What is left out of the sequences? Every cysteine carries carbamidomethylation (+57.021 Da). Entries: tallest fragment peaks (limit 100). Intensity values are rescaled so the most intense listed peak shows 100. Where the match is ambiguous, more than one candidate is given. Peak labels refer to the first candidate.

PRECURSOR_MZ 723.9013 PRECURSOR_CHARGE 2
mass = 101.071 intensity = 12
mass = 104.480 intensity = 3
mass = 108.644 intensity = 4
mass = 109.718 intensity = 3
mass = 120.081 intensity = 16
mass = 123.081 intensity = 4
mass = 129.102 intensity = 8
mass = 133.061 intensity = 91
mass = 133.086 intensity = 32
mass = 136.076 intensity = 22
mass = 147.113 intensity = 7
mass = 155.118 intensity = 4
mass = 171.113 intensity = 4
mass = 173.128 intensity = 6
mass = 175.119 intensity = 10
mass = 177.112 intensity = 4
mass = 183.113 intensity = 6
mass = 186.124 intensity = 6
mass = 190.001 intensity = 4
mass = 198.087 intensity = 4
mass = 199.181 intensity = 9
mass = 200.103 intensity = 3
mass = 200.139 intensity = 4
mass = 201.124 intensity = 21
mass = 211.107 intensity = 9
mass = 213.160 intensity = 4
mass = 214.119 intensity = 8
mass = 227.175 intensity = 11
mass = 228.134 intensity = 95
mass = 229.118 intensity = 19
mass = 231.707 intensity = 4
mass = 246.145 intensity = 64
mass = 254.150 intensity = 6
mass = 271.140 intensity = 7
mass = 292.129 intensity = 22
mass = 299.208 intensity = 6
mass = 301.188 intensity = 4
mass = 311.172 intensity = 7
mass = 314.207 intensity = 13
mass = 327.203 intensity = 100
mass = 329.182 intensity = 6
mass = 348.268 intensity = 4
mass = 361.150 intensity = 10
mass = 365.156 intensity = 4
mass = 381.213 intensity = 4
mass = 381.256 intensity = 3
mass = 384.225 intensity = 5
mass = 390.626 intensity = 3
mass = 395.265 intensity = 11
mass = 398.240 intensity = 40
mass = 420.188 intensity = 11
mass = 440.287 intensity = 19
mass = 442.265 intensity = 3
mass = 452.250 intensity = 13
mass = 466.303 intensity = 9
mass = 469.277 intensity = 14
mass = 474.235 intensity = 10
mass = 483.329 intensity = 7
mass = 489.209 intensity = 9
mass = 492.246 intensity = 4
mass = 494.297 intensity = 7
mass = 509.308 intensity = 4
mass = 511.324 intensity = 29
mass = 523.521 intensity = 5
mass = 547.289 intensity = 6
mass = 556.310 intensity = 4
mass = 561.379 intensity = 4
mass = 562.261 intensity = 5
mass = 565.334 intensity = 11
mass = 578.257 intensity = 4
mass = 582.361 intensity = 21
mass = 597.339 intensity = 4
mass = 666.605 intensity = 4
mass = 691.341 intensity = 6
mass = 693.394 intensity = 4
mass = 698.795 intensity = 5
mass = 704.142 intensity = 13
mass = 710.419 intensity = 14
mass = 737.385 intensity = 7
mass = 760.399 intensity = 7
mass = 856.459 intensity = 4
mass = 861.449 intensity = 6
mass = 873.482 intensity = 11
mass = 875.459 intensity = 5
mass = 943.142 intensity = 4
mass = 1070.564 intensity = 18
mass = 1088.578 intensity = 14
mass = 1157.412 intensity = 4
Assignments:
| m/z | ion |
|---|---|
| 133.061 | y1 |
| 246.145 | y2 |
| 737.385 | y6 |
| 228.134 | b2 |
| 327.203 | b3 |
| 440.287 | b4 |
| 511.324 | b5 |
| 582.361 | b6 |
| 710.419 | b7 |
| 873.482 | b8 |
| 1088.578 | b10 |
| 229.118 | y2-NH3 |
| 556.310 | y5-H2O |
| 211.107 | b2-NH3 |
| 494.297 | b5-NH3 |
| 565.334 | b6-NH3 |
| 693.394 | b7-NH3 |
| 856.459 | b8-NH3 |
| 1070.564 | b10-H2O |
| 200.139 | a2 |
| 299.208 | a3 |
| 483.329 | a5 |
| 173.128 | SL-CO internal |
| 183.113 | SL-H2O internal |
| 186.124 | NV-CO internal |
| 199.181 | LL-CO internal |
| 200.103 | AQ internal |
| 201.124 | SL internal |
| 213.160 | VL internal |
| 214.119 | NV internal |
| 227.175 | LL internal |
| 271.140 | AAQ internal |
| 292.129 | QY internal |
| 311.172 | QSL-H2O internal |
| 314.207 | SLL internal |
| 329.182 | QSL internal |
| 384.225 | LAAQ internal |
| 398.240 | NVLA internal |
| 420.188 | QYQ internal |
| 442.265 | QSLL internal |
| 492.246 | YQSL internal |
| 101.071 | Imm-Q |
| 136.076 | Imm-Y |
Top candidate: INVLAAQYQSLLN
Conf.: near certain, 99%
Molecular formula: C65H107N17O20 | Monoisotopic mass: 1445.7878 Da | Precursor error: +0.2 ppm | Matched intensity: 73% | Protein match: Dynamin-1-like protein (DNM1L, O00429) | Position in protein: 308-320 | Precursor neutral mass: 1445.788 Da | Residues the ladder does not order: I1-N2, Q9-S10

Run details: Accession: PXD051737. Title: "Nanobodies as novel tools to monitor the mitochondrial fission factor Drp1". The sample material stems from Homo sapiens. Sample conditions: strain: HEK293; material: cell lysate pull-down (bound fraction); extract: nanotrap immunoprecipitation. The digesting enzyme was trypsin. The data come from Q Exactive HF. Where isotope peaks gave a fragment's charge, it was converted to its singly charged m/z.